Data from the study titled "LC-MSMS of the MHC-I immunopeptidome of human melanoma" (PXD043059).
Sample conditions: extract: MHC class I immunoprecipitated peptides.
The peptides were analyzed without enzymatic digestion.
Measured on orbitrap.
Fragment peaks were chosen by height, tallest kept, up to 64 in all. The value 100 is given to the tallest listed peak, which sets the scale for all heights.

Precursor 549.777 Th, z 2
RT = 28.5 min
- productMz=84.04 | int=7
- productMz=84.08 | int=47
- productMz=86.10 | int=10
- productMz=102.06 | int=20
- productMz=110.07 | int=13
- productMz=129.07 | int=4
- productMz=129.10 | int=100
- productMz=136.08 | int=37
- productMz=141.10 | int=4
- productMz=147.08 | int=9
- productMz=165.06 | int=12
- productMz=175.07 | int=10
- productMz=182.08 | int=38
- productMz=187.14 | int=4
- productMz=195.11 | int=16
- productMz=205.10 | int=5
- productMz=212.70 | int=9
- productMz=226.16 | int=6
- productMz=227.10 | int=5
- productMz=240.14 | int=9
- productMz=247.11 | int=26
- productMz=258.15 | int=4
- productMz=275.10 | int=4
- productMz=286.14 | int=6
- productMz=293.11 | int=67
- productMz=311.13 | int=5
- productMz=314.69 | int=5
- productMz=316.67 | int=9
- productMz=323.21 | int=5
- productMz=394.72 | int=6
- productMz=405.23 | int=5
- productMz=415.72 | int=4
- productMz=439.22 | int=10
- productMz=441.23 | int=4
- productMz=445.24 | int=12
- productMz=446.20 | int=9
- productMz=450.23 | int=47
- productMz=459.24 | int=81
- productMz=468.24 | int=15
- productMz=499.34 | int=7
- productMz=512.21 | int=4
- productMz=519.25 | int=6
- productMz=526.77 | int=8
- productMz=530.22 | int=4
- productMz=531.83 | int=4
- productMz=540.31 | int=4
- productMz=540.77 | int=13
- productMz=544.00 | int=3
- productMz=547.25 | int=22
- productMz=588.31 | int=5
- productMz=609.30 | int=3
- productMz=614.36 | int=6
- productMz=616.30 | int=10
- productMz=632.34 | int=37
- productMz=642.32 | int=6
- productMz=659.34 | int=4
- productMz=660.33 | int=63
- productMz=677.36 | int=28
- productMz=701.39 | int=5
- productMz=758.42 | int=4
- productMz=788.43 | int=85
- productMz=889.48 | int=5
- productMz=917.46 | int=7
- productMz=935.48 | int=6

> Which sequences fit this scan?
1) SSDRTIKEY 0.99

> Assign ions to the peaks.
84.04 = E-H2O immonium; 84.08 = K-NH3 immonium; 86.10 = L/I immonium; 102.06 = E immonium; 136.08 = Y immonium; 147.08 = a2+; 175.07 = b2+; 182.08 = y1+; 240.14 = KE-H2O internal; 258.15 = KE internal; 293.11 = y2-H2O+; 311.13 = y2+; 394.72 = b7++; 405.23 = y6++; 439.22 = y3+; 446.20 = b4+; 450.23 = b8-H2O++; 459.24 = b8++; 499.34 = RTIK internal; 519.25 = a5+; 530.22 = b5-NH3+; 540.77 = prec-H2O++; 547.25 = b5+; 632.34 = a6+; 642.32 = b6-H2O+; 660.33 = b6+; 788.43 = b7+; 889.48 = a8+; 917.46 = b8+

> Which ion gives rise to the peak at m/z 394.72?
Assignment for m/z 394.72: b7++, i.e. the first 7 residues (SSDRTIK), charge 2+.

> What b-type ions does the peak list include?
b2, b4, b5, b6, b7 and b8.

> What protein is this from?
Glycogen phosphorylase, liver form (PYGL, P06737), residues 813 to 821.